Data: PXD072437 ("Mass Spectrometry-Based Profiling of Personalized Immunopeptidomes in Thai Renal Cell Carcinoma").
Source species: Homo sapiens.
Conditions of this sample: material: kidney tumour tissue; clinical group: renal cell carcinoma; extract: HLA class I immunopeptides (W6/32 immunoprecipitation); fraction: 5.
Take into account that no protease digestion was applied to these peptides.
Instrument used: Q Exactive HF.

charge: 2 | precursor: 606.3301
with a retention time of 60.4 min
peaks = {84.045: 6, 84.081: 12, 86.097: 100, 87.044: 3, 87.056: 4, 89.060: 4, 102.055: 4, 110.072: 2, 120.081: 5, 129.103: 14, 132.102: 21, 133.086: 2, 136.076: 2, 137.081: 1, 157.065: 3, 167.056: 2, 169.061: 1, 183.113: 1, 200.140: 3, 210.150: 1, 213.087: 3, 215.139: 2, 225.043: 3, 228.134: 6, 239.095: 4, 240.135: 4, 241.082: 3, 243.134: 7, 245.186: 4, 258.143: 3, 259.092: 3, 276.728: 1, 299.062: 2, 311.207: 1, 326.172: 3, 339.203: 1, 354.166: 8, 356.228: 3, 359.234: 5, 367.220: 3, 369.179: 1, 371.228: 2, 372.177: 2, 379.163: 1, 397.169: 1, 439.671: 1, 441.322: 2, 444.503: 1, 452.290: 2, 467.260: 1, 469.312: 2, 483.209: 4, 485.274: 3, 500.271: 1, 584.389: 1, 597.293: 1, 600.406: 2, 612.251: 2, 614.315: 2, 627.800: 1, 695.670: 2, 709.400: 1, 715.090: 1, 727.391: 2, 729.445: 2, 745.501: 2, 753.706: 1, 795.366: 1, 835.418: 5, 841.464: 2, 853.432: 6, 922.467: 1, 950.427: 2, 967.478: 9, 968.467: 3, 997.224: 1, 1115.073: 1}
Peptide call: [-17.0265]-QELEEKLNIL (near certain, 99%)
Mods: cyclisation to pyroglutamate on the N-terminus
Monoisotopic mass: 1210.6445 Da
Mass error: +0.9 ppm
Matched intensity: 73%
Backbone bonds with an ion: 7 of 9
Observed mass: 1210.646 Da
Stretches of unproven order: Q1-E2, K6-L7
Interpreted peaks: 86.097: Imm-L/I | 132.102: y1 | 84.081: Imm-K-17 | 967.478: b8 | 354.166: b3 | 243.134: int EL | 84.045: a1 | 853.432: b7 | 228.134: int LN | 835.418: b7-18 | 359.234: y3 | 102.055: Imm-E | 483.209: b4 | 245.186: y2 | 240.135: int EK-18 | 87.056: Imm-N | 241.082: b2 | 356.228: y6-18^2 | 200.140: int LN-28 | 258.143: int EK | 485.274: int EKLN | 326.172: a3 | 259.092: int EE | 213.087: a2 | 612.251: b5 | 372.177: int ELE | 841.464: y7-17 | 469.312: int KLNI | 600.406: y5 | 371.228: int EKL | 215.139: int EL-28 | 729.445: y6 | 500.271: int LEEK